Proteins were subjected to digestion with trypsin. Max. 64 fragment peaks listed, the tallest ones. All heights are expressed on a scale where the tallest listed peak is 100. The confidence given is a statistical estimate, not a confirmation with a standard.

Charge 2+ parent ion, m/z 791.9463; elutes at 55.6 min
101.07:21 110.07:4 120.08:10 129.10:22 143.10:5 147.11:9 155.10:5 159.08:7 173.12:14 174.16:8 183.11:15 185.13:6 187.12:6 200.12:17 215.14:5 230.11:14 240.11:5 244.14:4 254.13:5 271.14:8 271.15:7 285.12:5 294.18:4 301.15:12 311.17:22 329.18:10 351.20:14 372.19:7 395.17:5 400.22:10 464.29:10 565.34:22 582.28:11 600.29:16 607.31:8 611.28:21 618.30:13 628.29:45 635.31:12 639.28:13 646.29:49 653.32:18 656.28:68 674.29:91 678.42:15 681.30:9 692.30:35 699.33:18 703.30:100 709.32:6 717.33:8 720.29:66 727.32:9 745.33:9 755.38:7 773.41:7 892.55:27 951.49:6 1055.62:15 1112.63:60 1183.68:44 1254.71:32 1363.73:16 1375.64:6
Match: VTQAAGYTLITIGFK
ID confidence: 0.99
Modifications: none
Calculated mass: 1581.8766 Da
Precursor error: +0.9 ppm
Explained intensity: 29%
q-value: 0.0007
Residues whose order the peaks leave open: V1-Q3, T8-L9
Fragment assignments:
101.07,immonium Q
120.08,immonium F
147.11,y1
183.11,b2-H2O
294.18,y2
301.15,internal TQA
329.18,b3
351.20,y3
372.19,internal TQAA
400.22,b4
464.29,y4
565.34,y5
678.42,y6
892.55,y8
1055.62,y9
1112.63,y10
1183.68,y11
1254.71,y12